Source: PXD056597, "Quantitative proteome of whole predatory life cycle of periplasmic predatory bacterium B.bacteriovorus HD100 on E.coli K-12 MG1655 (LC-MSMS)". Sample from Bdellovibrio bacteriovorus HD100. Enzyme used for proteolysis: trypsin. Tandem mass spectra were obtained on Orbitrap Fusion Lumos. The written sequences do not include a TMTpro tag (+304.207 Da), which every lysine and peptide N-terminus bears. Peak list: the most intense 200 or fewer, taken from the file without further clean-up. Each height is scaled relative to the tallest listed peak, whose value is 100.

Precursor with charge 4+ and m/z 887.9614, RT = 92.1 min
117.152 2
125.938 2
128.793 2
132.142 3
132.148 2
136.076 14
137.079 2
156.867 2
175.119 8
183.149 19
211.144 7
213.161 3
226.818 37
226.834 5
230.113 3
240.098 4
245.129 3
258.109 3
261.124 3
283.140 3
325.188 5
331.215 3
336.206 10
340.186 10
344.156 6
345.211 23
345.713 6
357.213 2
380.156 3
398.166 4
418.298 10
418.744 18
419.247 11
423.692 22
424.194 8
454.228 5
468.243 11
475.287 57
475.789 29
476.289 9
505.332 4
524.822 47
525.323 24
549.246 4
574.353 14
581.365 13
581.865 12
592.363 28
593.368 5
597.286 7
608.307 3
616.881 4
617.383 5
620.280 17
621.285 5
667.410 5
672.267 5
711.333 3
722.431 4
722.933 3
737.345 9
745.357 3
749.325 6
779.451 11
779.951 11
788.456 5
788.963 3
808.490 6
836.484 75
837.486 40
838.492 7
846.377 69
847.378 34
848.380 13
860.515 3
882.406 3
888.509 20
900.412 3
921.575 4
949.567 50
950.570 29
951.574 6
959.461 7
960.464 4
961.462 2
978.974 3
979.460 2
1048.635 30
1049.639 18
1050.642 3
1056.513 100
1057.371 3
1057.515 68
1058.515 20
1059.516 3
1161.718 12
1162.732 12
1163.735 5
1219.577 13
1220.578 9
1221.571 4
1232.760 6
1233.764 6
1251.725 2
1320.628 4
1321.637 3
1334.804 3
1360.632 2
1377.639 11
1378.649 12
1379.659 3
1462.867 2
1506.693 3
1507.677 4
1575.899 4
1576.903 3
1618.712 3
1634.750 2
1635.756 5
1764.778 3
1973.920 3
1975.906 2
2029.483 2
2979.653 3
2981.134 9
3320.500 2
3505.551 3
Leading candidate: LSSPFLVLATQNPLEQEGTYPLPEAQMDR, very strong
Mods: only the fixed ones
Matched intensity: 67%
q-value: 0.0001
From protein: Putative Mg chelatase (Bd2797, Q6MJI0)
Protein's organism: Bdellovibrio bacteriovorus
Observed mass: 3547.816 Da
Annotation:
132.142 reporter
132.148 reporter
136.076 imm. Y
137.079 imm. Y isotope
175.119 y1
183.149 int PL-28
211.144 int PL
213.161 int LV
230.113 int TQ
240.098 int EQ-18
245.129 int PF
258.109 int EQ
261.124 int YP
325.188 int NPL
340.186 int PLE
344.156 int TQN
418.298 b1
423.692 y7^2
424.194 y7^2 isotope
454.228 int NPLE
468.243 int PLEQ
505.332 b2
549.246 y4
574.353 b3-18
592.363 b3
593.368 b3 isotope
597.286 int PLEQE
620.280 y5
621.285 y5 isotope
672.267 int PEAQMD
749.325 y6
808.490 a5
836.484 b5
837.486 b5 isotope
838.492 b5 2nd isotope
846.377 y7
847.378 y7 isotope
848.380 y7 2nd isotope
882.406 y15^2
921.575 a6
949.567 b6
950.570 b6 isotope
951.574 b6 2nd isotope
959.461 y8
960.464 y8 isotope
961.462 y8 2nd isotope
1048.635 b7
1049.639 b7 isotope
1050.642 b7 2nd isotope
1056.513 y9
1057.515 y9 isotope
1058.515 y9 2nd isotope
1059.516 y9 3rd isotope
1161.718 b8
1162.732 b8 isotope
1163.735 b8 2nd isotope
1219.577 y10
1220.578 y10 isotope
1221.571 y10 2nd isotope
1232.760 b9
1233.764 b9 isotope
1320.628 y11
1321.637 y11 isotope
1377.639 y12
1378.649 y12 isotope
1379.659 y12 2nd isotope
1506.693 y13
1575.899 b12
1576.903 b12 isotope
1634.750 y14
1973.920 y17